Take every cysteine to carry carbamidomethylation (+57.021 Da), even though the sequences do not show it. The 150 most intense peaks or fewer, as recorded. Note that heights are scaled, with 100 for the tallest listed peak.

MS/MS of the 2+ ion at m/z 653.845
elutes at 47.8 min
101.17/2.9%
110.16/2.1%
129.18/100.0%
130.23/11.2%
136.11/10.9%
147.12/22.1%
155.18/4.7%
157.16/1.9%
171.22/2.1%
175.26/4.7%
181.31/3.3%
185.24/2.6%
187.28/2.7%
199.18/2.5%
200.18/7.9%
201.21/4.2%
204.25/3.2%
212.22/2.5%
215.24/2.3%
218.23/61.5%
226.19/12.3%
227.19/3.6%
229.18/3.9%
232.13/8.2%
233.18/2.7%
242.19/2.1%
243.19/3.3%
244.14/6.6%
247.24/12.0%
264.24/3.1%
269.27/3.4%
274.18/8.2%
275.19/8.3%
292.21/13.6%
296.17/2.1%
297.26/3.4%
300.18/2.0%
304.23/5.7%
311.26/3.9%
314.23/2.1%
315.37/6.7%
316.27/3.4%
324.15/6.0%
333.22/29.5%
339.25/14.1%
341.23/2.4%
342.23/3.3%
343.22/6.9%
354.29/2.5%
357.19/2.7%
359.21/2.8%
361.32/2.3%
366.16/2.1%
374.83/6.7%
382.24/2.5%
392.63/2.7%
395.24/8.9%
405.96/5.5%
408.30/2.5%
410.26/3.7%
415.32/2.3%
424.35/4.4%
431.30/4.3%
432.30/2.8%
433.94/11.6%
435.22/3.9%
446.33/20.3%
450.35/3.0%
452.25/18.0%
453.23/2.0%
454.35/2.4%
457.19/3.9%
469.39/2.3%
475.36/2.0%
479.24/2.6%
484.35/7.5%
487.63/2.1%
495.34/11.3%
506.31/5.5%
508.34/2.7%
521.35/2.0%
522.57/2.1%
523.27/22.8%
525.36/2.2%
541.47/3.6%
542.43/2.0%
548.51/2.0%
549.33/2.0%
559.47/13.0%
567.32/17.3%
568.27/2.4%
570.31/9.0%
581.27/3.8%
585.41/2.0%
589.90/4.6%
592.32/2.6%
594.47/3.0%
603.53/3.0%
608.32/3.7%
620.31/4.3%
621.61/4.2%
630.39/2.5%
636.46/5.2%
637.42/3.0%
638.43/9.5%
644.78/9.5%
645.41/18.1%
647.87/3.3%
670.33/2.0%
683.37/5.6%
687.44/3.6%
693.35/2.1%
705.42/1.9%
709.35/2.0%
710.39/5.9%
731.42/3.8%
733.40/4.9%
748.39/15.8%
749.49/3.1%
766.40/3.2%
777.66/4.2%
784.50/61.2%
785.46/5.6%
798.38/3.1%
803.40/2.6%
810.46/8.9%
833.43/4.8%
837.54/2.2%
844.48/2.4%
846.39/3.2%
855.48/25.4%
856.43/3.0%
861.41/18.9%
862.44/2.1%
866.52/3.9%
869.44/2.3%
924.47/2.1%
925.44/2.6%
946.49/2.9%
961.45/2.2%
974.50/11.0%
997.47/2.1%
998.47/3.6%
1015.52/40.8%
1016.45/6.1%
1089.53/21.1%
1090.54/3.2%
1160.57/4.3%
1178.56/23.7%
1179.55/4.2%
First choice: KYCAPQIIDAK
Conf.: 99%
Modifications: only the fixed ones; Formula: C58H95N15O17S; Theoretical neutral mass: 1305.6751 Da; Intensity explained: 58%; Order taken from the database: none
Assignments:
147.12 → y1
218.23 → y2
333.22 → y3
446.33 → y4
559.47 → y5
687.44 → y6
784.50 → y7
855.48 → y8
1015.52 → y9
1178.56 → y10
292.21 → b2
452.25 → b3
523.27 → b4
620.31 → b5
748.39 → b6
861.41 → b7
974.50 → b8
1089.53 → b9
129.18 → y1-H2O
200.18 → y2-H2O
837.54 → y8-H2O
274.18 → b2-H2O
275.19 → b2-NH3
435.22 → b3-NH3
506.31 → b4-NH3
844.48 → b7-NH3
101.17 → a1
264.24 → a2
495.34 → a4
644.78 → parent-H2O++
136.11 → immonium Y
453.23 → b3 isotope
749.49 → b6 isotope
785.46 → y7 isotope
856.43 → y8 isotope
862.44 → b7 isotope
1016.45 → y9 isotope
1090.54 → b9 isotope
1179.55 → y10 isotope

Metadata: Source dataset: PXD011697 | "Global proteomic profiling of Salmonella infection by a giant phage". The sample was prepared from Salmonella phage SPN3US. Sample details: material: cells; medium: M9CA medium with glucose. Enzyme: trypsin. The mass spectrometer used for acquisition was Orbitrap Fusion Lumos. Fragment masses are of low resolution, good to about 0.5 m/z.